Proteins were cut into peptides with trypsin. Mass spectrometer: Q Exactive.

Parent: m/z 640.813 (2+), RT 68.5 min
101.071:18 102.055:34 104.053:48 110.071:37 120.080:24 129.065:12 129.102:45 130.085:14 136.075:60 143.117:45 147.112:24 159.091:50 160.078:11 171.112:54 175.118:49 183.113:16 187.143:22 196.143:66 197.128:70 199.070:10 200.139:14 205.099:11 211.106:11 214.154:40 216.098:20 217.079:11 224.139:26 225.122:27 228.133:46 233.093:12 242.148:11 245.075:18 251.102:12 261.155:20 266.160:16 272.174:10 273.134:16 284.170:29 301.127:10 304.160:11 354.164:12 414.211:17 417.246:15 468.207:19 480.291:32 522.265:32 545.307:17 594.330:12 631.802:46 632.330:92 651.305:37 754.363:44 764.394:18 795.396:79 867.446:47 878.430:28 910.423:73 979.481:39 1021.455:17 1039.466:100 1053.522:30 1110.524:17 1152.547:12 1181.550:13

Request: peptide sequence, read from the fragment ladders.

Neutral precursor mass: 1279.611 Da, from m/z 640.813 at charge 2+.

Series: y; read from: C-terminus; start: water plus a proton (19.018):
y1 175.118: +156.100 = R
y2 304.160: +129.042 = E
y3 417.246: +113.086 = L/I
y4 545.307: +128.061 = Q
y5 632.330: +87.023 = S
y6 795.396: +163.066 = Y
y7 910.423: +115.027 = D
y8 1039.466: +129.043 = E
y9 1152.547: +113.081 = L/I
Delta (MH+ - last y): 128.07 = Q

Match = QLEDYSQLER, mass (calc.) = 1279.604 Da. The ladders do not distinguish L from I.

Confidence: 90%
Peak identities: 175.118 [y1] | 304.160 [y2] | 417.246 [y3] | 545.307 [y4] | 632.330 [y5] | 795.396 [y6] | 910.423 [y7] | 1039.466 [y8] | 1152.547 [y9] | 242.148 [b2] | 1021.455 [y8-H2O] | 224.139 [b2-H2O] | 225.122 [b2-NH3] | 354.164 [b3-NH3] | 468.207 [b4-H2O] | 101.071 [a1] | 214.154 [a2] | 631.802 [precursor-H2O^2] | 102.055 [immonium E] | 136.075 [immonium Y]
Probably co-isolated: INWLC(+57.02)NPVHK, charge 2, m/z 640.83; its peaks: 147.112 [y1] | 228.133 [b2] | 284.170 [y2] | 414.211 [b3] | 480.291 [y4] | 594.330 [y5] | 754.363 [y6] | 867.446 [y7] | 1053.522 [y8]